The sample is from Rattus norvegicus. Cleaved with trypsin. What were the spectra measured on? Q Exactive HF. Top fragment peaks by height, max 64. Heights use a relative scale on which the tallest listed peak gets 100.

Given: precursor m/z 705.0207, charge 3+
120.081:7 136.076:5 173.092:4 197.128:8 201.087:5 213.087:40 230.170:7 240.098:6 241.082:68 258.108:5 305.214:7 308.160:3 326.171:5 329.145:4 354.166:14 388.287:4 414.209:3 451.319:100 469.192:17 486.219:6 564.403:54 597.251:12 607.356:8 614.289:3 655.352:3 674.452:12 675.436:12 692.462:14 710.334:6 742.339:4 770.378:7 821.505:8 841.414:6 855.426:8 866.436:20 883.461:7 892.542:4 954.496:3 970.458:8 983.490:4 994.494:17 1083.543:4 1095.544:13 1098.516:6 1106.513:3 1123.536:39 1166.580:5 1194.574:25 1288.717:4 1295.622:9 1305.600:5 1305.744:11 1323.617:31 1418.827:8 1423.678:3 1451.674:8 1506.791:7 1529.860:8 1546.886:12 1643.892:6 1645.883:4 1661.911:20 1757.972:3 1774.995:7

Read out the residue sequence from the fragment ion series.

Neutral mass 2112.040 Da (precursor m/z 705.0207, 3+).

Start at 19.018 (water plus a proton) and follow the y series from the C-terminus:
y1 451.319: +432.301 = K(+304.21)
y2 564.403: +113.084 = L/I
y3 692.462: +128.059 = Q
y4 821.505: +129.043 = E
y5 892.542: +71.037 = A
y? 1305.744: +413.202 = a gap of unknown composition
y? 1418.827: +113.083 = L/I
y? 1546.886: +128.059 = Q
y? 1661.911: +115.025 = D
y? 1774.995: +113.084 = L/I
What is left from the last y ion to MH+: 338.05 = a gap of unknown composition

Combined: [gap 338.05]LDQL[gap 413.202]AEQLK[TMTpro]. These steps give only the mass of each gap. L is written for L/I.

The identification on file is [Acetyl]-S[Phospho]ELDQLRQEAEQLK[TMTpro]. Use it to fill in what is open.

338.05 = [Acetyl]-S[Phospho]E (calculated 338.052)
413.202 = RQE (calculated 413.202)
Calculated mass 2112.042 Da; observed 2112.040 Da.

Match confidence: 99%
Marked peaks: 451.32 y1+, 564.40 y2+, 692.46 y3+, 821.51 y4+, 892.54 y5+, 1305.74 y8+, 1418.83 y9+, 1546.89 y10+, 1661.91 y11+, 1775.00 y12+, 674.45 y3-H2O+, 675.44 y3-NH3+, 1288.72 y8-NH3+, 1529.86 y10-NH3+, 1643.89 y11-H2O+, 1757.97 y12-NH3+, 241.08 b2-H3PO4+, 354.17 b3-H3PO4+, 469.19 b4-H3PO4+, 597.25 b5-H3PO4+, 710.33 b6-H3PO4+, 866.44 b7-H3PO4+, 994.49 b8-H3PO4+, 1123.54 b9-H3PO4+, 1194.57 b10-H3PO4+, 1323.62 b11-H3PO4+, 1451.67 b12-H3PO4+, 173.09 internal-EA-CO, 201.09 internal-EA, 240.10 internal-QE-H2O, 258.11 internal-QE, 329.15 internal-QEA, 414.21 internal-RQE, 486.22 internal-ELDQ, 305.21 intact tag